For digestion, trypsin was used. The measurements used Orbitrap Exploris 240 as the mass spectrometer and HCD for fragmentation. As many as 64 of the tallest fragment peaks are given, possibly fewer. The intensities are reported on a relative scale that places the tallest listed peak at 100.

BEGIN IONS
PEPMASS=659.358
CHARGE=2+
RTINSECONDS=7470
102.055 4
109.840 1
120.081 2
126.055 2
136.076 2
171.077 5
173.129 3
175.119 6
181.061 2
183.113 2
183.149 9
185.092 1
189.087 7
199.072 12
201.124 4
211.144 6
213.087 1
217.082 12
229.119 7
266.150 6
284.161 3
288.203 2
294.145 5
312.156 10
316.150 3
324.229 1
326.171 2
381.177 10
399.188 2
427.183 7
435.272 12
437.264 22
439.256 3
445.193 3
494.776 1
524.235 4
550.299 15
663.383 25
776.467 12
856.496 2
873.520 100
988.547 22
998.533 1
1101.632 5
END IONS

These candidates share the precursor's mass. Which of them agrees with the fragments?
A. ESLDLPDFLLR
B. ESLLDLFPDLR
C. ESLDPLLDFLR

C - ESLDPLLDFLR. Looking at matched b and y ions, we get 10 for A, 6 for B and 13 for C.

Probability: 99%
Explained peaks: a(1) 102.055; F immonium 120.081; internal-SL-CO 173.129; y(1) 175.119; internal-SL-H2O 183.113; internal-PL-CO 183.149; internal-DP-CO 185.092; a(2) 189.087; b(2)-H2O 199.072; internal-SL 201.124; internal-PL 211.144; internal-DP 213.087; b(2) 217.082; internal-LD 229.119; y(2) 288.203; b(3)-H2O 312.156; internal-SLD 316.150; internal-PLL 324.229; internal-LDP 326.171; b(4)-H2O 427.183; y(3) 435.272; y(7)++ 437.264; internal-LDPL 439.256; b(4) 445.193; y(8)++ 494.776; b(5)-H2O 524.235; y(4) 550.299; y(5) 663.383; y(6) 776.467; y(7)-NH3 856.496; y(7) 873.520; y(8) 988.547; y(9) 1101.632